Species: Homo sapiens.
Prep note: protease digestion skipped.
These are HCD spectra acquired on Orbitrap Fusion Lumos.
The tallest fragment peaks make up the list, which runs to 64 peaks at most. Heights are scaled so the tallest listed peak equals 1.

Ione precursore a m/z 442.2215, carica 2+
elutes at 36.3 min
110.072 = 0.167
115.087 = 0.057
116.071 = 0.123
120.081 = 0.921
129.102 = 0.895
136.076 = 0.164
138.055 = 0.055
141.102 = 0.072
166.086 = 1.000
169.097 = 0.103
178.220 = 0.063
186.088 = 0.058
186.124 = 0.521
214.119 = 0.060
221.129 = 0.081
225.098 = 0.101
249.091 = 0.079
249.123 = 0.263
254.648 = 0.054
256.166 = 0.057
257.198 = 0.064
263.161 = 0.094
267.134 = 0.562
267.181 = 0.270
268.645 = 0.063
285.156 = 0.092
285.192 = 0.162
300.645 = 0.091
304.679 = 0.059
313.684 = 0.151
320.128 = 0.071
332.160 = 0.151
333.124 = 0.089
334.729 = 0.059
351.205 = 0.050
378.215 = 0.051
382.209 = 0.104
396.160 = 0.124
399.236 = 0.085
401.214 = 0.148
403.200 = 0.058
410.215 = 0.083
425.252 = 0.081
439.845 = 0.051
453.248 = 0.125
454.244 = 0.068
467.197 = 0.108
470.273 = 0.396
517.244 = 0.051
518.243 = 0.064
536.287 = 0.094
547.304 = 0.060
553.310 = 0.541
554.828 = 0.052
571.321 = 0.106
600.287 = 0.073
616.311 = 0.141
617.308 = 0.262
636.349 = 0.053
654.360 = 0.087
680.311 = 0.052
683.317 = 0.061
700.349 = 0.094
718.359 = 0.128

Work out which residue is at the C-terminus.
F, phenylalanine.

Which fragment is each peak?
166.09: y1 +F
267.13: y2 +T
186.12: b2 +GK
285.19: b3 +V
399.24: b4 +N
470.27: b5 +A
617.31: b6 +M(ox)
718.36: b7 +T
249.12: y2-H2O
396.16: y3-H2O
467.20: y4-H2O
680.31: y6-H2O
169.10: b2-NH3
267.18: b3-H2O
382.21: b4-NH3
453.25: b5-NH3
553.31: b6-CH4SO
600.29: b6-NH3
300.65: b6-NH3 2+
654.36: b7-CH4SO
700.35: b7-H2O
257.20: a3
186.09: internal NA
214.12: internal VN
249.09: internal M(ox)T
285.16: internal VNA
320.13: internal AM(ox)T
333.12: internal NAM(ox)
120.08: imm(F)

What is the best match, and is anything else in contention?
GKVNAM(ox)TF (prob. 99%)

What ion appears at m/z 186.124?
m/z 186.124 is assigned as b2, that is, the first 2 residues (GK), charge 1+.

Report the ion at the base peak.
Ion y1 is the peak at m/z 166.086: the last residue (F), charge 1+.